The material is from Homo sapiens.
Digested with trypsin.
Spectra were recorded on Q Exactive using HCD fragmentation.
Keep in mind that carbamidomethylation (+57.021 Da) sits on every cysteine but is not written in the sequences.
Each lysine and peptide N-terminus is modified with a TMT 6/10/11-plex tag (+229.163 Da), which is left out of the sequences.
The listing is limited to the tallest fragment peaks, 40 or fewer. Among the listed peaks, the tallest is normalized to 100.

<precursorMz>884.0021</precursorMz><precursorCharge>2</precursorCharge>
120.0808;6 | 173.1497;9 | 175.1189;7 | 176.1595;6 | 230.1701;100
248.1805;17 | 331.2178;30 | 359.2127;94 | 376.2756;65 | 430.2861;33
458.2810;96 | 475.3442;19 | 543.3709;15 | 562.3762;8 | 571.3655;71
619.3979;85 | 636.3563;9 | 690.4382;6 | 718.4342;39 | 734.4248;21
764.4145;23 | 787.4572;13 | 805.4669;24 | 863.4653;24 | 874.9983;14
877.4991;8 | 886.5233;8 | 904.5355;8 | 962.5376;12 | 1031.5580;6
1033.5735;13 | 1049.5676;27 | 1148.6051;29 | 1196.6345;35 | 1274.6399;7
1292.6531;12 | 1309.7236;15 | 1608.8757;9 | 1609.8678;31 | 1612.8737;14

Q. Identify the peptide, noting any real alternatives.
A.
- EVIFSVEDGSVK 0.99

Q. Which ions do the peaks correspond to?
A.
120.0808: immonium F
230.1701: intact tag
331.2178: a1+
359.2127: b1+
376.2756: y1+
430.2861: a2+
458.2810: b2+
475.3442: y2+
543.3709: a3+
562.3762: y3+
571.3655: b3+
619.3979: y4+
690.4382: a4+
718.4342: b4+
734.4248: y5+
787.4572: b5-H2O+
805.4669: b5+
863.4653: y6+
874.9983: parent-H2O++
886.5233: b6-H2O+
904.5355: b6+
962.5376: y7+
1031.5580: y8-H2O+
1033.5735: b7+
1049.5676: y8+
1148.6051: b8+
1196.6345: y9+
1274.6399: b10-H2O+
1292.6531: b10+
1309.7236: y10+

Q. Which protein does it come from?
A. Echinoderm microtubule-associated protein-like 2 (EML2, O95834), residues 11 to 22.

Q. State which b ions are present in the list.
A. b1, b2, b3, b4, b5, b6, b7, b8 and b10.